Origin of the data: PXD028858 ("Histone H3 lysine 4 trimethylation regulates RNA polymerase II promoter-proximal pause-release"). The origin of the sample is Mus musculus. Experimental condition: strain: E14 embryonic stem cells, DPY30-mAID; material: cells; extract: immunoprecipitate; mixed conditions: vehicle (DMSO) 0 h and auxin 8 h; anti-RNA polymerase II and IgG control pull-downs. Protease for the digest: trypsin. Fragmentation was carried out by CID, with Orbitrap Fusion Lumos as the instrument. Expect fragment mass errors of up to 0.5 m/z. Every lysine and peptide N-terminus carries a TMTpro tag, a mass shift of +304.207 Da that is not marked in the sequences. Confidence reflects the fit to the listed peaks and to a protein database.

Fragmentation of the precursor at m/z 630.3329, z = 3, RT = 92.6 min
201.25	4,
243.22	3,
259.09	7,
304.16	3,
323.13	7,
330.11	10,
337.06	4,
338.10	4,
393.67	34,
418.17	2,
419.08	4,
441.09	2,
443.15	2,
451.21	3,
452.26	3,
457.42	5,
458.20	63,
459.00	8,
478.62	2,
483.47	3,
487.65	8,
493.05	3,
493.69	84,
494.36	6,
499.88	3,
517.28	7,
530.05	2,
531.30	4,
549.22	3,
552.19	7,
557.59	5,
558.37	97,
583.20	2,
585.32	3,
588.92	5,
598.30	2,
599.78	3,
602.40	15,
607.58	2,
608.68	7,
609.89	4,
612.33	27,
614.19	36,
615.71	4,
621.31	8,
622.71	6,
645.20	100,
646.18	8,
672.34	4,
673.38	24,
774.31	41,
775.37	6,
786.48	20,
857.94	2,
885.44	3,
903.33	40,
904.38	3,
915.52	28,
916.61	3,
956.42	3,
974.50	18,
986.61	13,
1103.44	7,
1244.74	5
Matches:
* LLAALEAEEPEDER, probability 0.99
Formula: C75[13C]7H134N18[15N]2O30 | Theoretical neutral mass: 1887.9750 Da | Error: +1.0 ppm | Bond coverage: 11 of 13 | Species: Mus musculus | Observed mass: 1887.977 Da
Identified fragments:
m/z 645.20: y_5
m/z 558.37: b_8^2
m/z 493.69: b_7^2
m/z 458.20: b_6^2
m/z 774.31: y_6
m/z 903.33: y_7
m/z 393.67: b_5^2
m/z 915.52: b_6
m/z 673.38: b_4
m/z 786.48: b_5
m/z 974.50: y_8
m/z 602.40: b_3
m/z 986.61: b_7
m/z 646.18: y_5 isotope
m/z 487.65: y_8^2
m/z 1103.44: y_9
m/z 608.68: y_10^2
m/z 323.13: y_5^2
m/z 552.19: y_9^2
m/z 775.37: y_6 isotope
m/z 1244.74: b_9
m/z 531.30: b_2
m/z 419.08: y_3
m/z 916.61: b_6 isotope
m/z 904.38: y_7 isotope
m/z 956.42: y_8-H2O
m/z 304.16: y_2
m/z 857.94: b_13^2